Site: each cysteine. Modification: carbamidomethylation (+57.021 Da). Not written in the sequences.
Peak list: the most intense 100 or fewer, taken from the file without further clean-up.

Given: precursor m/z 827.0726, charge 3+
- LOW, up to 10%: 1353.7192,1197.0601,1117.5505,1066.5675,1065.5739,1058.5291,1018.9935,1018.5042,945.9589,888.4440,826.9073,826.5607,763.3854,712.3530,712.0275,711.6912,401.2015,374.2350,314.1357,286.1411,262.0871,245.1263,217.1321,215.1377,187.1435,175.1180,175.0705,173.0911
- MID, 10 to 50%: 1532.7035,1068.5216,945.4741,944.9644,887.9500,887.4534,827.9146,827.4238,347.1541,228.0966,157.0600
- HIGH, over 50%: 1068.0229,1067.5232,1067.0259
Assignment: SSATPFDNYQFRPIEEHVVSR, high
PTMs: none | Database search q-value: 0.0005
Fragment annotation: 175.1180: y1; 1065.5739: y9; 887.4534: y14 2+; 944.9644: y15 2+; 1018.5042: y16 2+; 1067.0259: y17 2+; 1117.5505: y18 2+; 175.0705: b2; 347.1541: b4; 245.1263: y2-NH3; 157.0600: b2-H2O; 228.0966: b3-H2O; 173.0911: internal-AT; 887.9500: y14 2+ isotope; 888.4440: y14 2+ 2nd isotope; 945.4741: y15 2+ isotope; 1067.5232: y17 2+ isotope; 1068.0229: y17 2+ 2nd isotope; 1068.5216: y17 2+ 3rd isotope

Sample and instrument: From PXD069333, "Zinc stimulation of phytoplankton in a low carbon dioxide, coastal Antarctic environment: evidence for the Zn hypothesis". Conditions of this sample: organism: marine phytoplankton community (marine metagenome); material: seawater particulate biomass on GFF filter; setting: coastal Antarctic surface ocean, shipboard incubation. The proteins underwent trypsin digestion. The experiment used Orbitrap Fusion as its mass spectrometer.